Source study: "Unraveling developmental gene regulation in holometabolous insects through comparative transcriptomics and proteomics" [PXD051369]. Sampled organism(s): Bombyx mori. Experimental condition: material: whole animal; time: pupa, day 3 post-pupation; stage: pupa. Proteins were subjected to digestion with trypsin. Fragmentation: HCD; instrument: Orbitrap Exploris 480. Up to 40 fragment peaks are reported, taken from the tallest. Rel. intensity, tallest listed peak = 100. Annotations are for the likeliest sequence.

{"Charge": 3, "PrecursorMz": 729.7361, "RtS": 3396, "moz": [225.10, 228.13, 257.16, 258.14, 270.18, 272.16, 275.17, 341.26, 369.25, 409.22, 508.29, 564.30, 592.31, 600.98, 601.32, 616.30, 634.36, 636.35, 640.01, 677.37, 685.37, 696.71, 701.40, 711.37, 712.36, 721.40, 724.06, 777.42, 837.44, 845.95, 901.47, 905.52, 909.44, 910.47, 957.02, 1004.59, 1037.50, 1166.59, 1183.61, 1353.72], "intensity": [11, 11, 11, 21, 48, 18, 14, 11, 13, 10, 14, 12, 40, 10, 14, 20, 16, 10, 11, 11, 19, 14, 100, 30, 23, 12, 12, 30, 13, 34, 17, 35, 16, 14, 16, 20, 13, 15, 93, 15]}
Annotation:
- y2 +QK, 275.17
- y10, 1183.61
- y10++, 592.31
- y12 +AV, 1353.72
- y12++, 677.37
- y14++ +SI, 777.42
- y15++ +H, 845.95
- y17+++ +VQ, 640.01
- y19+++ +GI, 696.71
- b3 +VGI, 270.18
- b4 +V, 369.25
- b6 +QH, 634.36
- b7 +S, 721.40
- b9 +IA, 905.52
- b10 +V, 1004.59
- b18++, 957.02
- y2-H2O, 257.16
- y2-NH3, 258.14
- y10-NH3, 1166.59
- y15-NH3++, 837.44
- y16-NH3++, 901.47
- a4, 341.26
- parent-NH3+++, 724.06
- int(HS), 225.10
- int(VQ), 228.13
- int(SIA), 272.16
- int(HSIA), 409.22
Interpretation: VGIVQHSIAVPTDRPVNEQK (probable, 90%)
PTMs: none | Theoretical neutral mass: 2186.1808 Da | Share of listed intensity explained: 66% | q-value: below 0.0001 | Source protein: Beta-ureidopropionase (100329149, D2Y5R5) | Position in protein: 74-93 | Species: Bombyx mori | Observed mass: 2186.186 Da | Order taken from the database: G2-I3, P11-E18, Q19-K20